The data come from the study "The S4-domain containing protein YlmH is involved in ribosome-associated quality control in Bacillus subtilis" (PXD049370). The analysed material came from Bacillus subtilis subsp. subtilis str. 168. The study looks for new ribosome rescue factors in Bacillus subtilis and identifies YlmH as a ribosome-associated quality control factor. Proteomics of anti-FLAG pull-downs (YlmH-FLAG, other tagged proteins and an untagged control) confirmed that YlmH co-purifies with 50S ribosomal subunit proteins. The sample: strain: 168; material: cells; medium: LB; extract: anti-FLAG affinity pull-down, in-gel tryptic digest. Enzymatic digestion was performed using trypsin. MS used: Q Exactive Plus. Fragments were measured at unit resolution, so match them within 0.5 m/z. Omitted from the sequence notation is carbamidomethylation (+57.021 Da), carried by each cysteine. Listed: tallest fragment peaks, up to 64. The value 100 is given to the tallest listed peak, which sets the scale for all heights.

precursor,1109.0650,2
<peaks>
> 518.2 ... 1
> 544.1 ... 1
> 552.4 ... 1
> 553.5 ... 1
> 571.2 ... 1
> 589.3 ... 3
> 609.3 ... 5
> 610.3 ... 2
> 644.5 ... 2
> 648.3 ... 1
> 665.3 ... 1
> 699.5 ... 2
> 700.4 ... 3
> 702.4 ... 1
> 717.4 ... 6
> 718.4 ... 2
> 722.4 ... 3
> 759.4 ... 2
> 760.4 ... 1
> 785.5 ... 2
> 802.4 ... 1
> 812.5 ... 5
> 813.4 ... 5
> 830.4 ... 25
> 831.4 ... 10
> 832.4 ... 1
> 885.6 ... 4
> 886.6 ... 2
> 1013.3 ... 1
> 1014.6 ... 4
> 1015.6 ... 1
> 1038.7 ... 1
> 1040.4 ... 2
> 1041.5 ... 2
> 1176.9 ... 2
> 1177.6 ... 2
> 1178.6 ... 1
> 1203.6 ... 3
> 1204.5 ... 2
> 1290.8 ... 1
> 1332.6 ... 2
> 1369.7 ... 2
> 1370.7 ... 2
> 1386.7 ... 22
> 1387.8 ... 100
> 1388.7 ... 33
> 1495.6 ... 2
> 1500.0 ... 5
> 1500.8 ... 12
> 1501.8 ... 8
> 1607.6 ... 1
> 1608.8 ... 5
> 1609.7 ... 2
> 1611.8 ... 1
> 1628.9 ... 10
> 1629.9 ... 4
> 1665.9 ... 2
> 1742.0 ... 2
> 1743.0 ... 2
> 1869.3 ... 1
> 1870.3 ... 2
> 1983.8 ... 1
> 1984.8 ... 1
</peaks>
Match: AAADFLQIPLYQ[Deamidated]YLGGFNSK
ID confidence: good, 95%
Close rivals: none close
Elemental formula: C105H153N23O30; Calculated mass: 2216.1154 Da; Error: +0.0 ppm; Matched intensity: 78%; Bonds covered: 10 of 19; From protein: Enolase (eno, P37869); Position in protein: 121-140; Precursor neutral mass: 2216.115 Da
Identified fragments:
- y12, 1387.8
- y12 M+1, 1388.7
- b8, 830.4
- y13, 1500.8
- b8 M+1, 831.4
- y14, 1628.9
- y13 M+1, 1501.8
- b7, 717.4
- y6, 609.3
- b8-H2O, 812.5
- b14, 1608.8
- y8, 885.6
- y9, 1014.6
- y14 M+1, 1629.9
- b6, 589.3
- b11, 1203.6
- b7-NH3, 700.4
- y7, 722.4
- y10, 1177.6
- b12, 1332.6
- b15, 1665.9
- y8 M+1, 886.6
- b7 M+1, 718.4
- y15, 1742.0
- b14 M+1, 1609.7
- b11 M+1, 1204.5
- y6 M+1, 610.3
- y15 M+1, 1743.0
- y9 M+1, 1015.6
- y10 M+1, 1178.6